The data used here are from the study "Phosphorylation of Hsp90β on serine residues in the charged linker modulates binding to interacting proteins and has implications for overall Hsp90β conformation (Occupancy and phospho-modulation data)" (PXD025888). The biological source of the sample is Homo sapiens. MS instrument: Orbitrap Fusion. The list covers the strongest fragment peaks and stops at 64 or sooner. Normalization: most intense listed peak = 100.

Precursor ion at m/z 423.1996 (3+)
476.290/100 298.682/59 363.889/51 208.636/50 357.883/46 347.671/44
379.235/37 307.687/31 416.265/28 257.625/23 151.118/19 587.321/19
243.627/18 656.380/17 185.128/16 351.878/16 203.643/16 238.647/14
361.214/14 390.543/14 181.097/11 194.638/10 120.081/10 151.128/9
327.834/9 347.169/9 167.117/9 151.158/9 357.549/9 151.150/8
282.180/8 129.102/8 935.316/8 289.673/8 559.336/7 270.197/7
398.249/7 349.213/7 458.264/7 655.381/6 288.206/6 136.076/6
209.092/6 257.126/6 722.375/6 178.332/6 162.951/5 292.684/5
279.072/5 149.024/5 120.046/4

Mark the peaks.
167.117 is b2++ | 185.128 is y1 | 208.636 is b3-H3PO4++ | 238.647 is y4++ | 257.625 is b3++ | 279.072 is internal-T(+79.97)P | 282.180 is y2 | 347.671 is b5-H3PO4++ | 379.235 is y3 | 390.543 is precursor-H3PO4+++ | 416.265 is b3-H3PO4 | 476.290 is y4 | 656.380 is y6-H3PO4

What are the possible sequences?
  R(+10.01)R(+10.01)T(+79.97)PT(+79.97)PPPR(+10.01): 99%

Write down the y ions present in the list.
y1, y2, y3 and y4.

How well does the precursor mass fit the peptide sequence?
Compared with the calculated m/z (423.1999), the error amounts to -0.6 ppm.

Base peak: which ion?
Ion y4 is the peak at m/z 476.290: the last 4 residues (PPPR), charge 1+.